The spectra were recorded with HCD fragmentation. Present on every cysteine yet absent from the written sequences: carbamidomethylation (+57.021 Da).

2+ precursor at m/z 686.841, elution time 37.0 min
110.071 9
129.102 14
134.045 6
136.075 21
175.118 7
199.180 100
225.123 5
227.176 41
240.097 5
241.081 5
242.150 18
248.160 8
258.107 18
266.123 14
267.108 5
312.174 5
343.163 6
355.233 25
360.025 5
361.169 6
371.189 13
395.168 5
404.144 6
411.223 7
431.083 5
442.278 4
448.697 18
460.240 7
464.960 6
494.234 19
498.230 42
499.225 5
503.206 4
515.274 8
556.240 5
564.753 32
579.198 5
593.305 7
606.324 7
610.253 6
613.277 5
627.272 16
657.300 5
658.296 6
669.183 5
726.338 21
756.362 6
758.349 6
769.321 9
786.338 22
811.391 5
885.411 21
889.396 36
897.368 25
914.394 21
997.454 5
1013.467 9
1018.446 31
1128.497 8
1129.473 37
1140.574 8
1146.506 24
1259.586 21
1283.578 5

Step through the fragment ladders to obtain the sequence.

The neutral mass of the precursor (m/z 686.841, 2+) is 1371.667 Da.

Start at 19.018 (water plus a proton) and follow the y series from the C-terminus:
y1 134.045: +115.027 = D
y3 361.169: +227.124 = a mass that would fit A + R, or L/I + N, or Q + V
y4 498.230: +137.061 = H
y5 627.272: +129.042 = E
y6 726.338: +99.066 = V
y7 889.396: +163.058 = Y
y8 1018.446: +129.050 = E
y9 1146.506: +128.060 = Q
y10 1259.586: +113.080 = L/I
The whole peptide (MH+) lies 113.09 above the last y ion, matching L/I

Take a proton (1.007) as the start and read the b series from the N-terminus:
b2 227.176: +226.169 = tentatively L/I + L/I
b3 355.233: +128.057 = Q
b? 1140.574: +785.341 = an open gap
The whole peptide (MH+ - H2O) lies 214.09 above the last b ion, matching a mass that would fit D + V

Across the two ladders, b 1140.574 to the complement of y 361.169: 128.06 = Q
Across the two ladders, b 1140.574 to the complement of y 134.045: 99.06 = V

The peptide comes out as ILQEYVEHQVD, calculated mass 1371.667 Da. The masses do not tell L from I, so that choice is not read from the ladders.

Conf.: 0.99
Assigned peaks: {"110.071": "H immonium", "134.045": "y1+", "136.075": "Y immonium", "199.180": "a2+", "227.176": "b2+", "240.097": "internal-QE-H2O", "242.150": "internal-LQ", "258.107": "internal-QE", "266.123": "internal-HQ", "267.108": "internal-EH", "343.163": "y3-H2O+", "355.233": "b3+", "361.169": "y3+", "371.189": "internal-LQE", "395.168": "internal-EHQ", "494.234": "internal-VEHQ", "498.230": "y4+", "564.753": "y9-H2O++", "610.253": "y5-NH3+", "627.272": "y5+", "726.338": "y6+", "889.396": "y7+", "1018.446": "y8+", "1128.497": "y9-H2O+", "1129.473": "y9-NH3+", "1140.574": "b9+", "1146.506": "y9+", "1259.586": "y10+"}